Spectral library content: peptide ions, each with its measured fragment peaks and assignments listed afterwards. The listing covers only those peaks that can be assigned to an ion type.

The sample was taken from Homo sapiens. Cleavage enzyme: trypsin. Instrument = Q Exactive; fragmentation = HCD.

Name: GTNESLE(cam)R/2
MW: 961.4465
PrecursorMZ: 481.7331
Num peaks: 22
131.082 24 a2+
141.066 19 b2-H2O+
159.077 29 b2+
173.128 13 internal SL-CO
175.119 56 y1+
198.087 5 internal TN-H2O
201.123 10 internal SL
216.098 12 internal TN
226.082 12 internal NE-H2O
244.093 14 internal NE
255.109 12 b3-H2O+
273.118 7 b3+
344.157 6 y2-NH3+
361.183 29 y2+
402.697 5 y6++
472.730 11 parent-H2O++
474.268 45 y3+
561.300 100 y4+
672.331 10 y5-H2O+
690.342 53 y5+
787.358 25 y6-NH3+
804.384 78 y6+
Posterior probability: 90%